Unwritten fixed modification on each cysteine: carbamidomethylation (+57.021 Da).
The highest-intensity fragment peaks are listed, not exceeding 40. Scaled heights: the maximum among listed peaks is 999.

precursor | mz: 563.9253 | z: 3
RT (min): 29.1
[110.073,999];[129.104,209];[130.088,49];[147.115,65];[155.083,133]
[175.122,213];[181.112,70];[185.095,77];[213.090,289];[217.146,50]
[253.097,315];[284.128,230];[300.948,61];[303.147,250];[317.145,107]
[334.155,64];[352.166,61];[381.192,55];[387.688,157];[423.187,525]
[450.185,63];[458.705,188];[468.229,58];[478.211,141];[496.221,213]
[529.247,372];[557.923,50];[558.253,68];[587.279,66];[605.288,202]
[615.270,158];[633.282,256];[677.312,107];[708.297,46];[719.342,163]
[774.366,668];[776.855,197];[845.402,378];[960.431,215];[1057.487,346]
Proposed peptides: {"HDVGSHPDAPNLCDR": 0.99}
Molecular formula: C68H104N24O25S | Precursor error: +12.7 ppm | Matched intensity: 87% | Taxon: Carnobacterium divergens
Fragment ions: 110.073: Imm-H, 175.122: y1, 185.095: internal PD-CO, 213.090: internal PD, 253.097: b2, 284.128: internal PDA, 317.145: b6 2+, 334.155: b3-H2O, 352.166: b3, 381.192: internal VGSH, 387.688: y6 2+, 423.187: b8 2+, 450.185: y3, 458.705: b9 2+, 468.229: a5, 478.211: b5-H2O, 496.221: b5, 529.247: y9 2+, 557.923: precursor-H2O 3+, 558.253: precursor-NH3 3+, 605.288: a6, 615.270: b6-H2O, 633.282: b6, 677.312: y5, 719.342: y13 2+, 774.366: y6, 776.855: y14 2+, 845.402: y7, 960.431: y8, 1057.487: y9

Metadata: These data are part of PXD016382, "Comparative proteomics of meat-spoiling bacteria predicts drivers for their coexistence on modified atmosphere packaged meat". The sample: material: bacterial cells; medium: meat simulation medium; time: exponential growth phase. Protease: trypsin. These are HCD spectra acquired on Q Exactive HF-X.